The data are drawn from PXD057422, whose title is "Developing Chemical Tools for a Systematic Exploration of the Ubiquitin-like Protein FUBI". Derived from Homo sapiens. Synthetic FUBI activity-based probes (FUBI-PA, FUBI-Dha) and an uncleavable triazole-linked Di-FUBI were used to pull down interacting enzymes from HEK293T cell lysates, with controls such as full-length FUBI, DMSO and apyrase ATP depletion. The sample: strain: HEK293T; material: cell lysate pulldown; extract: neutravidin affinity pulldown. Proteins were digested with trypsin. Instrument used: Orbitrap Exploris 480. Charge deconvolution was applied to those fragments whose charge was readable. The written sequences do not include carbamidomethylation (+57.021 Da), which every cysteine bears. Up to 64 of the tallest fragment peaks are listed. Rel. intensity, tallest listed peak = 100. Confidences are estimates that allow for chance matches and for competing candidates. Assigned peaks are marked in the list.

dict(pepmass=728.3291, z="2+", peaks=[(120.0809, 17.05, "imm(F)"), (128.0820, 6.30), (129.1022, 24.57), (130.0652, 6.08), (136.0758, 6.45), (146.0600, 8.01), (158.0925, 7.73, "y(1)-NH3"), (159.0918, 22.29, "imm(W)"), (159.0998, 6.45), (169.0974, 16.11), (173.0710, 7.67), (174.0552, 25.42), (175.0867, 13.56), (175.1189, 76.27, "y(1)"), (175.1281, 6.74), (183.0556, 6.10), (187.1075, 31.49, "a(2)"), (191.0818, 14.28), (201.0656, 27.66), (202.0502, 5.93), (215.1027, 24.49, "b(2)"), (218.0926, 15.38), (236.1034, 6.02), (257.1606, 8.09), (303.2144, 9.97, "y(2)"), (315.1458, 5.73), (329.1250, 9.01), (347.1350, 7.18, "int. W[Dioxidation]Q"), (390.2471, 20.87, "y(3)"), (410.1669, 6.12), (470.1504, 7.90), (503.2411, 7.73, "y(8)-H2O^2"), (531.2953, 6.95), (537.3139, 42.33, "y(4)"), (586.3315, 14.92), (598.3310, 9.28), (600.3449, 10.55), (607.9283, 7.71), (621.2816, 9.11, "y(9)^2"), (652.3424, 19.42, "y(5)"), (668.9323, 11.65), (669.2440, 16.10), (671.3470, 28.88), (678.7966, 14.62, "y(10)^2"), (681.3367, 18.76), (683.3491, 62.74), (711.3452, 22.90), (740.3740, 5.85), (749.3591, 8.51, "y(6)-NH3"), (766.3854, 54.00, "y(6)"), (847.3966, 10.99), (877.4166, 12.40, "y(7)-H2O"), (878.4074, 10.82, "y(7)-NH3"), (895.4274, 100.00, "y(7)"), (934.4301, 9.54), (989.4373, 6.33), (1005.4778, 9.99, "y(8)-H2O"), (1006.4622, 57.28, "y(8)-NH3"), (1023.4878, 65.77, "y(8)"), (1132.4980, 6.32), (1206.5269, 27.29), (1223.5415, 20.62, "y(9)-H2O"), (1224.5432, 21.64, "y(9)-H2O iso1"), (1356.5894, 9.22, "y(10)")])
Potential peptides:
* VDW[Dioxidation]QENDFSKR (0.90)
Modified residues: dioxidation on W3
Molecular formula: C62H90N18O23
Theoretical neutral mass: 1454.6426 Da
Precursor error: +0.7 ppm
Cleavages seen: 10 of 10
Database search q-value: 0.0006
Source protein: Acetyl-CoA carboxylase 1 (ACACA, Q13085)
Residues: 267-277
Taxon: Homo sapiens
Order not fixed by the main ion series: none